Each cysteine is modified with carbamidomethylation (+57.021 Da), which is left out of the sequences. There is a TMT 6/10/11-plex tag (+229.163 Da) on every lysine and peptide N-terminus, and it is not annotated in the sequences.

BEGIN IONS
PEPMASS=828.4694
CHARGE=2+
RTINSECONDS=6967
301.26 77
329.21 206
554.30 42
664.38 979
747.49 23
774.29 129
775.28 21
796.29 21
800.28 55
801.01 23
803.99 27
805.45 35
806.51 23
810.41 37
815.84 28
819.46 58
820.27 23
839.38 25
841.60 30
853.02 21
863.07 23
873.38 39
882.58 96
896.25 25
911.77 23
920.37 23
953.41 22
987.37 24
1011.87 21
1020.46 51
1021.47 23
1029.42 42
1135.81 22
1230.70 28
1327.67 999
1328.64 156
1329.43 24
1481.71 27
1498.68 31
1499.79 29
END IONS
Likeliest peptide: VPPLFVPQGTSER
ID confidence: firm
Formula: C73[13C]4H123N18[15N]O21 | Theoretical neutral mass: 1654.9245 Da | Error: -0.2 ppm | From protein: Protein mono-ADP-ribosyltransferase PARP12 (PARP12, Q9H0J9) | Protein positions: 243-255 | Neutral mass: 1654.924 Da | Residues the ladder does not order: P3-L4, P7-E12
Assignments: y12+ 1327.67, y12++ 664.38, b1+ 329.21, y12+ M+1 1328.64, y7+ 774.29, b6+ 882.58, a1+ 301.26, precursor-H2O++ 819.46, y9+ 1020.46, y8+ 873.38, y11+ 1230.70, b12+ 1481.71, y9+ M+1 1021.47, y7+ M+1 775.28

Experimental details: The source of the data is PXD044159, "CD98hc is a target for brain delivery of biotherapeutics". Derived from Homo sapiens. Protease for the digest: trypsin. Fragment spectra were generated by CID and measured on Orbitrap Fusion. Fragment m/z values are accurate only to about 0.5.